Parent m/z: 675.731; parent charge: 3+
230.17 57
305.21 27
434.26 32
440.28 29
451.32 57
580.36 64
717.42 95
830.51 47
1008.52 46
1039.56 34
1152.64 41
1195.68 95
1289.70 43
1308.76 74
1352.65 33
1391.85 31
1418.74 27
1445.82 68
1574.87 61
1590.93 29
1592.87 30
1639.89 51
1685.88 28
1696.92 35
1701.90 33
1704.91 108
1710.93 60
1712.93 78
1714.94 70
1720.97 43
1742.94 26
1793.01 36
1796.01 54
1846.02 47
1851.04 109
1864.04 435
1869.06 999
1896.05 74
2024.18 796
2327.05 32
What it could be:
- [TMTpro]-EAEK[TMTpro]ELHEK[TMTpro] (confident, 99%)
Mods: a TMTpro tag on the N-terminus, a TMTpro tag on K4 and a TMTpro tag on K9 | Calculated monoisotopic mass: 2024.1724 Da | Matched intensity: 16% | Cleavages seen: 6 of 8 | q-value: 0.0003 | Residues the ladder does not order: A2-E3, K4-E5
Identified fragments:
230.17 57 unknown
305.21 27 cleaved tag
434.26 32 b1
440.28 29 unknown
451.32 57 y1
580.36 64 y2
717.42 95 y3
830.51 47 y4
1008.52 46 unknown
1039.56 34 unknown
1152.64 41 unknown
1195.68 95 b5
1289.70 43 unknown
1308.76 74 b6
1352.65 33 unknown
1391.85 31 y6
1418.74 27 unknown
1445.82 68 b7
1574.87 61 b8
1590.93 29 unknown
1592.87 30 unknown
1639.89 51 unknown
1685.88 28 unknown
1696.92 35 unknown
1701.90 33 unknown
1704.91 108 unknown
1710.93 60 unknown
1712.93 78 unknown
1714.94 70 unknown
1720.97 43 unknown
1742.94 26 unknown
1793.01 36 unknown
1796.01 54 unknown
1846.02 47 unknown
1851.04 109 unknown
1864.04 435 unknown
1869.06 999 unknown
1896.05 74 unknown
2024.18 796 unknown
2327.05 32 unknown

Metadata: Organism of origin: Rattus norvegicus. Experimental condition: material: hippocampus; time: young adult (8 weeks old at start); tmt mix: ethanol gavage and water gavage rats; fraction: 19. For digestion, trypsin was used. The mass spectrometer used for acquisition was Q Exactive HF.